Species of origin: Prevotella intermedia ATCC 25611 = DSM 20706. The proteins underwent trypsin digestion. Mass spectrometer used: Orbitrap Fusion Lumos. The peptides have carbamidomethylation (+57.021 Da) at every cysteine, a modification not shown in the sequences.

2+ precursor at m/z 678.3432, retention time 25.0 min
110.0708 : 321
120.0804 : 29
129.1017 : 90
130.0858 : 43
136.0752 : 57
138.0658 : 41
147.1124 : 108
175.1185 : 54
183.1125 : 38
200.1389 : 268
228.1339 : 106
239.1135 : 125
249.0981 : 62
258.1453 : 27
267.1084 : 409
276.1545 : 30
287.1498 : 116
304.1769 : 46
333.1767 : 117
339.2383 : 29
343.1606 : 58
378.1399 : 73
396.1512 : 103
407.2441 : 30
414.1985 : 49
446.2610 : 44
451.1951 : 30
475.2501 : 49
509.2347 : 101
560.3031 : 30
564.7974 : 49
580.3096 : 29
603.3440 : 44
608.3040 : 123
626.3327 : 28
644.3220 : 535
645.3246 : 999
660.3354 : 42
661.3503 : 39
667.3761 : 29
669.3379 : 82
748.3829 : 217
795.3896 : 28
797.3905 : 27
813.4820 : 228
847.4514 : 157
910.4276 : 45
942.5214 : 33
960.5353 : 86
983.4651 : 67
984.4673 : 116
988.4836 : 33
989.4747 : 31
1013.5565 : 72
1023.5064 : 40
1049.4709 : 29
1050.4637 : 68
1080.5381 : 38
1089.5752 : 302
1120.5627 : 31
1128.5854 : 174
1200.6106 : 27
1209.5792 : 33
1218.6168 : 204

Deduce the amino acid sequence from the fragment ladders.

Taking the precursor at m/z 678.3432 with its charge of 2+, we get a neutral mass of 1354.672 Da.

y ladder from the C-terminus, baseline water + proton = 19.018:
y1 147.1124: +128.0946 = K
y2 276.1545: +129.0421 = E
y3 333.1767: +57.0222 = G
y4 446.2610: +113.0843 = L/I
y5 560.3031: +114.0421 = N
y6 661.3503: +101.0472 = T
y7 748.3829: +87.0326 = S
y8 847.4514: +99.0685 = V
y9 960.5353: +113.0839 = L/I
y10 1089.5752: +129.0399 = E
y11 1218.6168: +129.0416 = E
Gap between the last y ion and the whole peptide (MH+): 137.06 = H

With a proton (1.007) as the starting point, the b ladder from the N-terminus reads:
b2 267.1084: +266.1011 = a gap that may be E + H (this step gives no order)
b3 396.1512: +129.0428 = E
b4 509.2347: +113.0835 = L/I
b5 608.3040: +99.0693 = V
b? 910.4276: +302.1236 = an unresolved gap
b? 1023.5064: +113.0788 = L/I
b? 1080.5381: +57.0317 = G
b? 1209.5792: +129.0411 = E
Subtract the last b ion from the whole peptide (MH+, less water): 128.09 = K

The peptide comes out as HEELVSTNLGEK, calculated mass 1354.673 Da. The masses do not tell L from I, so that choice is not read from the ladders.

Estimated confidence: almost certain, 99%
Assignments:
147.11  y1
276.15  y2
333.18  y3
446.26  y4
560.30  y5
661.35  y6
748.38  y7
847.45  y8
960.54  y9
1089.58  y10
1218.62  y11
267.11  b2
396.15  b3
509.23  b4
608.30  b5
910.43  b8
1023.51  b9
1080.54  b10
1209.58  b11
129.10  y1-18
130.09  y1-17
258.15  y2-18
644.32  y6-17
942.52  y9-18
1200.61  y11-18
249.10  b2-18
378.14  b3-18
239.11  a2
580.31  a5
669.34  precursor-18^2
110.07  immonium H
Probable co-eluting peptide: NIDAEPIKVNDK (2+, m/z 678.36): b2 228.13, b3 343.16, b4 414.20, y4 475.25, y5 603.34, y7 813.48, y9 1013.56, y10 1128.59